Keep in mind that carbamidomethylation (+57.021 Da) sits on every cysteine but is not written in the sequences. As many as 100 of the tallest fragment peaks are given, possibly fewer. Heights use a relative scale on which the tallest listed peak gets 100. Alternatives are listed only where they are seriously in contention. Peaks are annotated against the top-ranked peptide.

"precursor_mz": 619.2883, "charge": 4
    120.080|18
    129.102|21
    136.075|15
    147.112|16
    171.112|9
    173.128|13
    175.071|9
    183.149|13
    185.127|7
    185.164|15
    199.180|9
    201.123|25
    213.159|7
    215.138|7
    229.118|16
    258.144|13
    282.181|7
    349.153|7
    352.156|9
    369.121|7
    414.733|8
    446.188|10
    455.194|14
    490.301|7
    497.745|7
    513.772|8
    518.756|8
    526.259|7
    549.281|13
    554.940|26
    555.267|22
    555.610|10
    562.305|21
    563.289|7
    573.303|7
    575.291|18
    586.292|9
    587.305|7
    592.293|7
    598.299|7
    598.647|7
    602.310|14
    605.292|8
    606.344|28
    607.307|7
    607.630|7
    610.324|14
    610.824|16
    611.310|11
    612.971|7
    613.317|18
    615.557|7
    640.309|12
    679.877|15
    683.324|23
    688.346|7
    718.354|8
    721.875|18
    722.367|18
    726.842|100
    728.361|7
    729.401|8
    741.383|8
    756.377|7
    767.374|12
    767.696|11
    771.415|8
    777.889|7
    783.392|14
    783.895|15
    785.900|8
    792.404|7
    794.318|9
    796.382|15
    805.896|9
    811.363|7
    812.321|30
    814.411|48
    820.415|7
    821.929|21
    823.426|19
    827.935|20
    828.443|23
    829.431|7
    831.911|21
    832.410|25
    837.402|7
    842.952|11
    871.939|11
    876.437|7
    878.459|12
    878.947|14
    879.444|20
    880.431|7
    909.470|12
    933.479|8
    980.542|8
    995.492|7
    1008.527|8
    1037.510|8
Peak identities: 726.842 is y12++, 812.321 is b7, 554.940 is y14+++, 832.410 is y14++ isotope, 683.324 is y11++, 129.102 is y1-H2O, 831.911 is y14++, 575.291 is y9++, 120.080 is imm(F), 147.112 is y1, 796.382 is y20+++, 136.075 is imm(Y), 783.895 is y13++ isotope, 455.194 is b8++, 783.392 is y13++, 767.374 is y19+++, 446.188 is b8-H2O++, 175.071 is b2, 794.318 is b7-H2O, 586.292 is y4, 518.756 is y8++, 837.402 is y6
ID: SSDKFCSPISSELAQNHEFYK
Estimated probability: 0.99
Close rivals: -
Chemical formula: C108H160N28O37S
Calculated monoisotopic mass: 2473.1220 Da
Error: +0.8 ppm
Matched intensity: 33%
Cleavages seen: 11 of 20
Order taken from the database: D3-S7, S11-E12, A14-Q15, N16-H17, E18-Y20

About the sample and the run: Experimental condition: run type: standard. The peptide ions were fragmented by HCD. The peptides are synthetic standards.